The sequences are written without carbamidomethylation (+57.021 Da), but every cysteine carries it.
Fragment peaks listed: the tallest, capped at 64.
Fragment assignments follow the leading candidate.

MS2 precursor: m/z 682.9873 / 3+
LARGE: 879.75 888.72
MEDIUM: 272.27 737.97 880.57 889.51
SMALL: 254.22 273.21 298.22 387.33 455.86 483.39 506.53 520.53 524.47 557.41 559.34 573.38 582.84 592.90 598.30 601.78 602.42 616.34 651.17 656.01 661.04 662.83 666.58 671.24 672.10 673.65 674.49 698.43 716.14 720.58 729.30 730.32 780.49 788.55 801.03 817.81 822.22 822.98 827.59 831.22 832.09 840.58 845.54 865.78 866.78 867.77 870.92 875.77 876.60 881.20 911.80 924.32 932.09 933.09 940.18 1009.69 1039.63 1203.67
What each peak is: b16++ at 888.72, b16-H2O++ at 879.75, y2 at 272.27, b14++ at 737.97, y15++ at 875.77, y7 at 845.54, y16++ at 932.09, y4 at 573.38, y5 at 674.49, b10 at 1039.63, y2-H2O at 254.22, b3 at 298.22, y3 at 387.33, b11-H2O++ at 592.90, b5 at 483.39
Sequences that fit: {"SPLANKSPDEYGNTWDPR": "confident"}
Molecular formula: C89H131N25O31 | Calculated monoisotopic mass: 2045.9443 Da | Precursor mass error: -2.1 ppm | Matched intensity: 64% | Bond coverage: 9 of 17 | Source protein: Uncharacterized protein (Tb11.01.7140, Q381N5) | Organism: Trypanosoma brucei

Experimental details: In terms of species, the sample is from Trypanosoma brucei brucei TREU927. Conditions of this sample: strain: TREU927; material: affinity-purified mitoribosomal small subunit assembly intermediate. Proteolysis was carried out with trypsin. For these measurements the instrument was LTQ Orbitrap Elite. MS2 resolution: low (0.5 m/z tolerance).